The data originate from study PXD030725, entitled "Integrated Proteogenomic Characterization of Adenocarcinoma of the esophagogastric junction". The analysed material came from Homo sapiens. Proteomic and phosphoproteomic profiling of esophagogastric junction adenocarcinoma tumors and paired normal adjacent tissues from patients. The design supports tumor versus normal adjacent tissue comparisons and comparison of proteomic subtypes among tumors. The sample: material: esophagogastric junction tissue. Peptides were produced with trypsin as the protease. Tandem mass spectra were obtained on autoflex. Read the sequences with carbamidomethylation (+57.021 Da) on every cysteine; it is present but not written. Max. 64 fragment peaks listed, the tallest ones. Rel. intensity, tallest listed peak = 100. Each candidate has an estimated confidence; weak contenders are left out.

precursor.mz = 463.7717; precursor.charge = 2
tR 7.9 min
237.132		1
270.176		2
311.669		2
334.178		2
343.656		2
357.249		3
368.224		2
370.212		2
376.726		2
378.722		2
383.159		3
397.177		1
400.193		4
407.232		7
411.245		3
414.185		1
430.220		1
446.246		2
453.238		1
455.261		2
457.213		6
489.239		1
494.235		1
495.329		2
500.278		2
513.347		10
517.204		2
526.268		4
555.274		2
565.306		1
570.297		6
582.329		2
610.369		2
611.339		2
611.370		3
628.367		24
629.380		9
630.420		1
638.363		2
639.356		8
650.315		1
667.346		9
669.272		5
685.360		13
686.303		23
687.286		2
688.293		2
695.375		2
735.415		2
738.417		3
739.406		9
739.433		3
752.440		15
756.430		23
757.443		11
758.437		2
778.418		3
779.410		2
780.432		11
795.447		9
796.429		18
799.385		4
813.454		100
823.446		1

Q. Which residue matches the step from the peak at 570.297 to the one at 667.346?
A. The gap comes to 97.049. The residue that fits is proline (P), residue mass 97.053.

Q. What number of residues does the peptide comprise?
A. A total of 8 residues.

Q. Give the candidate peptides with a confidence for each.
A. LGQDRPIK (99%)

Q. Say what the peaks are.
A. 357.249 is y3, 513.347 is y4, 628.367 is y5, 756.430 is y6, 378.722 is y6^2+, 813.454 is y7, 407.232 is y7^2+, 570.297 is b5, 667.346 is b6, 334.178 is b6^2+, 780.432 is b7, 610.369 is y5-18, 611.339 is y5-17, 738.417 is y6-18, 739.406 is y6-17, 370.212 is y6-17^2+, 795.447 is y7-18, 796.429 is y7-17, 397.177 is b4-17, 650.315 is b6-17, 639.356 is a6, 752.440 is a7, 455.261 is parent-17^2+, 400.193 is int(QDR), 457.213 is int(GQDR)

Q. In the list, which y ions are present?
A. y3, y4, y5, y6 and y7.

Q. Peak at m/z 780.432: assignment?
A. m/z 780.432 = b7; the first 7 residues (LGQDRPI), charge 1+.

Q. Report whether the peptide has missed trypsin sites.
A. Zero.

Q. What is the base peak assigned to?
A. m/z 813.454 = y7; the last 7 residues (GQDRPIK), charge 1+.